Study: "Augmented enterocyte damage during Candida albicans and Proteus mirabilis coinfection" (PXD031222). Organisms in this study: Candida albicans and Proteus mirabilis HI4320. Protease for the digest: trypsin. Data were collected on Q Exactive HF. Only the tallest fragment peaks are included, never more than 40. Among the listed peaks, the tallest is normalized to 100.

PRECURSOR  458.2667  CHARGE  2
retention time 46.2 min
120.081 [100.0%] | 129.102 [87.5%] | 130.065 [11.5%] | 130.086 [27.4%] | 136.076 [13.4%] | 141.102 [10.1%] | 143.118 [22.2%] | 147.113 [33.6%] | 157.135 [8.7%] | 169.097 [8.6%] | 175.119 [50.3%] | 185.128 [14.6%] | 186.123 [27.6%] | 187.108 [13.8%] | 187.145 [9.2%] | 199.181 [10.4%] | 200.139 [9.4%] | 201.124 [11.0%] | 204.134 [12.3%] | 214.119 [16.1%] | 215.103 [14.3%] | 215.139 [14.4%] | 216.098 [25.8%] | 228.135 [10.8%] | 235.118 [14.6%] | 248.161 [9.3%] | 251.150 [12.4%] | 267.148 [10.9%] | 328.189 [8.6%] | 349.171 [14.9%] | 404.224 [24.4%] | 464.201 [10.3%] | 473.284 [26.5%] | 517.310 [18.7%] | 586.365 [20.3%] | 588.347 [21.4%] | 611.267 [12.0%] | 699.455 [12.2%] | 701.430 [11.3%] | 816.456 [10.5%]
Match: VDLAIGATR (99%)
PTMs: none; Mass error: +0.3 ppm; Explained intensity: 22%; Neutral mass: 914.519 Da
Labelled peaks: {"175.119": "y1", "187.108": "a2", "215.103": "b2", "328.189": "b3", "404.224": "y4", "517.310": "y5", "588.347": "y6", "701.430": "y7", "816.456": "y8"}